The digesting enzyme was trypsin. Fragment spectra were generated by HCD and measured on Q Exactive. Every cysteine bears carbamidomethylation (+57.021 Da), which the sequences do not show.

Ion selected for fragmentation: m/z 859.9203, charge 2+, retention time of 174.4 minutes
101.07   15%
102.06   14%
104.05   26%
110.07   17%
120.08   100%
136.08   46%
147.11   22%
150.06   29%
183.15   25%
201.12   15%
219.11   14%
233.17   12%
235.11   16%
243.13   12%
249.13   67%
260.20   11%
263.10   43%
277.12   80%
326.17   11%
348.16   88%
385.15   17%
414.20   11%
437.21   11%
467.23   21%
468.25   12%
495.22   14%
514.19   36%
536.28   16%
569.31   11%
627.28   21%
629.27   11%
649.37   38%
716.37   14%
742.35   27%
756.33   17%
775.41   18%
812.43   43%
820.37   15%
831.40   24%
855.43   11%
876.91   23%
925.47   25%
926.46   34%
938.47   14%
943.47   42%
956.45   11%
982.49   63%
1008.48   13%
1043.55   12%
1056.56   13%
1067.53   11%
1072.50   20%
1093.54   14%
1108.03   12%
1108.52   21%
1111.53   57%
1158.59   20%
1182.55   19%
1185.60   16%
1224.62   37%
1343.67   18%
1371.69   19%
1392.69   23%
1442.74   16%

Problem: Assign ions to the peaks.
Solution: y1 = 147.11, y2 = 260.20, y7 = 925.47, y8 = 982.49, y9 = 1111.53, y10 = 1224.62, y11 = 1371.69, b2 = 277.12, b3 = 348.16, b4 = 495.22, a2 = 249.13, a4 = 467.23, internal-AF = 219.11, internal-IE = 243.13, E immonium = 102.06, F immonium = 120.08, Y immonium = 136.08

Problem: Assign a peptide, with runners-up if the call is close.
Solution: FEAFIEGPFEEYLK
P(correct): 0.99
Also possible: nothing close
Further peaks fit a co-eluting peptide: HGLEVIYMIEPIDEYCVQQLK (3+), giving b5 = 536.28, b6 = 649.37, y6 = 775.41, b7 = 812.43, b8 = 943.47, b9 = 1056.56, y8 = 1067.53, y9 = 1182.55, b10 = 1185.60, y11 = 1392.69